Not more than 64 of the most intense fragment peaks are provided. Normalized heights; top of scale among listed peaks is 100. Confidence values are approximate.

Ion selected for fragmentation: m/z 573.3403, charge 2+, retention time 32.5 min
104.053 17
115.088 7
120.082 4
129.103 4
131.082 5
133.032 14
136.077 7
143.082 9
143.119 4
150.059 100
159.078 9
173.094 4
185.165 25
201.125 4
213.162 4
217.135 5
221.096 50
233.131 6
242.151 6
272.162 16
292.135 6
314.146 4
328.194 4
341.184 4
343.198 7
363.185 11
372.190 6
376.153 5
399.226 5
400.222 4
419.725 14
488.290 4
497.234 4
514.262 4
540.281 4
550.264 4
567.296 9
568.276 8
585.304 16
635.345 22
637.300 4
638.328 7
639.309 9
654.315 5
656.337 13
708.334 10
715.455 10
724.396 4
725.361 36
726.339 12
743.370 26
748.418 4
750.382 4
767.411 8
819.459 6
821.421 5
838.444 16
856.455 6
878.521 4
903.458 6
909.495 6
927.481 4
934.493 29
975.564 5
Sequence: GIPYTIVGGLR (confidence 90%)
Modifications: none | Precursor error: +4.9 ppm | Matched intensity: 6% | Source protein: ATP-dependent DNA helicase (SAMN02745219_02421, A0A1M6IUB1) | Protein positions: 368-378 | Neutral mass: 1144.666 Da | Stretches of unproven order: G1-I2, T5-R11
Assignments:
104.053 17 n/a
115.088 7 n/a
120.082 4 n/a
129.103 4 n/a
131.082 5 n/a
133.032 14 n/a
136.077 7 Imm-Y
143.082 9 n/a
143.119 4 a2
150.059 100 n/a
159.078 9 n/a
173.094 4 n/a
185.165 25 n/a
201.125 4 n/a
213.162 4 n/a
217.135 5 n/a
221.096 50 n/a
233.131 6 n/a
242.151 6 n/a
272.162 16 n/a
292.135 6 n/a
314.146 4 n/a
328.194 4 y3-NH3
341.184 4 n/a
343.198 7 n/a
363.185 11 n/a
372.190 6 n/a
376.153 5 n/a
399.226 5 n/a
400.222 4 n/a
419.725 14 n/a
488.290 4 y9²⁺
497.234 4 n/a
514.262 4 b5-H2O
540.281 4 n/a
550.264 4 n/a
567.296 9 n/a
568.276 8 n/a
585.304 16 n/a
635.345 22 n/a
637.300 4 n/a
638.328 7 n/a
639.309 9 n/a
654.315 5 n/a
656.337 13 n/a
708.334 10 n/a
715.455 10 y7
724.396 4 n/a
725.361 36 n/a
726.339 12 n/a
743.370 26 n/a
748.418 4 n/a
750.382 4 n/a
767.411 8 n/a
819.459 6 n/a
821.421 5 n/a
838.444 16 n/a
856.455 6 n/a
878.521 4 y8
903.458 6 n/a
909.495 6 n/a
927.481 4 n/a
934.493 29 n/a
975.564 5 y9

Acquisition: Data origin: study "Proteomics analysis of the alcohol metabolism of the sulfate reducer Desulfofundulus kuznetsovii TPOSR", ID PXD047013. Sample species: Desulfofundulus sp. TPOSR. Sample conditions: strain: TPOSR (DSM 110707); genome: GCF_011393055.1; material: cells; treatment: lactate (20 mM) as electron donor; time: mid-exponential phase. Proteolysis: trypsin. How were the spectra acquired? On Orbitrap Exploris 480, using HCD.